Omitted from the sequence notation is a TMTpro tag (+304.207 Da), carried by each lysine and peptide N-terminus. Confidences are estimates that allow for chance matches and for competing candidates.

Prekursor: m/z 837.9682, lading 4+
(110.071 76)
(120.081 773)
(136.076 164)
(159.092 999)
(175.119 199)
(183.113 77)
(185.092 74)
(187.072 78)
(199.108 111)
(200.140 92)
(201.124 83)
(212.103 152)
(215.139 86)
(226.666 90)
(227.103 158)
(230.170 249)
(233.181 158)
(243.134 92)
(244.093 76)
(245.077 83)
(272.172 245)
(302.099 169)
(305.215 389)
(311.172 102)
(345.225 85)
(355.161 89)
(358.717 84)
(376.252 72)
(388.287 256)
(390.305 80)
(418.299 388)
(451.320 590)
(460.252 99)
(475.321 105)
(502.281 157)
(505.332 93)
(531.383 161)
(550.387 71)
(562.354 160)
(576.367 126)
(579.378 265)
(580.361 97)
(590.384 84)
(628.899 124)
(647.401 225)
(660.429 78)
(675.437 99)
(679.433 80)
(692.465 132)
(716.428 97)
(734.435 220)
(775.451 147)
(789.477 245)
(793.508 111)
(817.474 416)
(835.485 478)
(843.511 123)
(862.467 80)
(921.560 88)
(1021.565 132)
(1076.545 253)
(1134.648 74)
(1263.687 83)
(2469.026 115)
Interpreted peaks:
y1+: 451.320
y2+: 580.361
y5++: 628.899
y10++: 843.511
y12++: 921.560
b1+: 418.299
b2+: 505.332
b3+: 576.367
b4+: 647.401
b5+: 734.435
b6+: 835.485
b7+: 1021.565
b8+: 1134.648
b9+: 1263.687
y2-H2O+: 562.354
b5-H2O+: 716.428
b6-H2O+: 817.474
a1+: 390.305
internal TV-H2O: 183.113
internal EG: 187.072
internal TV: 201.124
internal LE-CO: 215.139
internal LE: 243.134
internal ED: 245.077
internal DEG: 302.099
internal LKE: 675.437
Imm-W: 159.092
tag ion: 305.215
Match: LSAASTWLEDEGVGATTVMLKEK
Estimated probability: 99%
Runners-up: n/a
Elemental formula: C130[13C]21H249N29[15N]6O46S
Monoisotopic mass: 3347.8468 Da
Share of listed intensity explained: 51%
Organism: Homo sapiens
Neutral mass: 3347.844 Da
Residues whose order the peaks leave open: D10-E11, G12-V13, G14-V18, M19-K21

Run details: Biological source: Homo sapiens. The sample: strain: LNCaP; material: nuclear lysate. The peptides come from proteins digested with trypsin. The instrument in this experiment was Orbitrap Exploris 480; ions were fragmented by HCD.